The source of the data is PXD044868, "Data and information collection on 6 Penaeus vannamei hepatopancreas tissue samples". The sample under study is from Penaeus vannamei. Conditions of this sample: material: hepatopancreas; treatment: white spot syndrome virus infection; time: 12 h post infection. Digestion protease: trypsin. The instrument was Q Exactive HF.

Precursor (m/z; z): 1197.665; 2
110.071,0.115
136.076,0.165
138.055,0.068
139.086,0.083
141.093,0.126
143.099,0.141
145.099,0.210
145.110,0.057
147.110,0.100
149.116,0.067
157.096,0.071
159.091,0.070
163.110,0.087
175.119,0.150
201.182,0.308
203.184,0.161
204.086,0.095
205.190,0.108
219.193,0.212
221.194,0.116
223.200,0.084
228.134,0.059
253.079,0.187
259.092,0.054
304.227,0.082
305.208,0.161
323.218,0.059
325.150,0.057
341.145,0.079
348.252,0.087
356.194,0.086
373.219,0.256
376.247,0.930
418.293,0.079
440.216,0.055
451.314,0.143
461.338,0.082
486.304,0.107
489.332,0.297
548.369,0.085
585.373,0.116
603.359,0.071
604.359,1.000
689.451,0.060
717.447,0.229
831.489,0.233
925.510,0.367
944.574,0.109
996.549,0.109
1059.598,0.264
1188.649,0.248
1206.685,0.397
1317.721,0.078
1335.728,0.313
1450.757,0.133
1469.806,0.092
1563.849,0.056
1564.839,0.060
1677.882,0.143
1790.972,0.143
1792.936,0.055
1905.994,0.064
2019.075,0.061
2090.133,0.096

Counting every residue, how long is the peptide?
Number of residues: 19.

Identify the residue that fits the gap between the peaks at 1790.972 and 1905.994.
The gap equals 115.022 and corresponds to aspartate (D), which has a residue mass of 115.027.

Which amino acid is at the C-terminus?
Arginine (R).

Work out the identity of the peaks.
175.119 = y1 +R, 373.219 = y3 +PT, 486.304 = y4 +L, 585.373 = y5 +V, 925.510 = y8 +PNE, 996.549 = y9 +A, 1206.685 = y11 +PL, 1335.728 = y12 +E, 1450.757 = y13 +D, 1563.849 = y14 +L, 1677.882 = y15 +N, 1790.972 = y16 +I, 1905.994 = y17 +D, 2019.075 = y18 +L, 376.247 = b1 +(itraq8)-A, 489.332 = b2 +L, 604.359 = b3 +D, 717.447 = b4 +I, 831.489 = b5 +N, 944.574 = b6 +L, 1059.598 = b7 +D, 1188.649 = b8 +E, 1469.806 = b11 +PLA, 356.194 = y3-NH3, 1317.721 = y12-H2O, 1792.936 = b14-NH3, 348.252 = a1, 461.338 = a2, 689.451 = a4, 228.134 = internal IN, 341.145 = internal PNE, 440.216 = internal PNEV, 1564.839 = y14 M+1

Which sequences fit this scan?
(itraq8)-ALDINLDEPLAPNEVLPTR, probability 0.99

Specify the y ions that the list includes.
y1, y3, y4, y5, y8, y9, y11, y12, y13, y14, y15, y16, y17 and y18.